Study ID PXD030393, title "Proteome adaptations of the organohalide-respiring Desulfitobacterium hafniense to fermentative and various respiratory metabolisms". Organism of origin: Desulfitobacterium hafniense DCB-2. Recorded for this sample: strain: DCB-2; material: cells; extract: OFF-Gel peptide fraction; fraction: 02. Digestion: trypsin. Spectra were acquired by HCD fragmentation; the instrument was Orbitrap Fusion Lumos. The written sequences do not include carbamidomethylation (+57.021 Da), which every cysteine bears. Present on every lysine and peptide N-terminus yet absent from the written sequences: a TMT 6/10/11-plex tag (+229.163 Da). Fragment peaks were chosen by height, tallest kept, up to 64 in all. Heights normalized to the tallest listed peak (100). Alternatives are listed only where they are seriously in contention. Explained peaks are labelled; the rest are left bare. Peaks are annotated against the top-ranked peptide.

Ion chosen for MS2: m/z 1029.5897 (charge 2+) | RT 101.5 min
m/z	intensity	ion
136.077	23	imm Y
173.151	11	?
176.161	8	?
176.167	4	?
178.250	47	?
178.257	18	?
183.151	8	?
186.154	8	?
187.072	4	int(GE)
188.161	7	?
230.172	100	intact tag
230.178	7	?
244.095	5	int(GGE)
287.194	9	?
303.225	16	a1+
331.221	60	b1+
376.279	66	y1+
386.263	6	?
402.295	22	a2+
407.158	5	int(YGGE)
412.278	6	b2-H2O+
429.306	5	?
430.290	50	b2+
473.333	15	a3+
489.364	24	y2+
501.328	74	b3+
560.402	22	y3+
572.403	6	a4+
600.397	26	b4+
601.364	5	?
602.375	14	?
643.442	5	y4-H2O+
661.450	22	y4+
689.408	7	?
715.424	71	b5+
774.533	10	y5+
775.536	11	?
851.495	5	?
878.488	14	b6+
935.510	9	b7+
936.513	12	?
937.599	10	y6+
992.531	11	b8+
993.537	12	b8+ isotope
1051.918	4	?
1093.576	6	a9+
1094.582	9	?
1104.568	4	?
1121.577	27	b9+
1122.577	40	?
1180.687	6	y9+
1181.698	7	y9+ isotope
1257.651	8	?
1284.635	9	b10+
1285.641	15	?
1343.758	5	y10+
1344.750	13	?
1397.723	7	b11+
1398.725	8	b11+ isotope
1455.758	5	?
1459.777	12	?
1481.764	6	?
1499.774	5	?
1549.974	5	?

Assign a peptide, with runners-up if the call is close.
TVAVDYGGEYLTAIK, probability 99%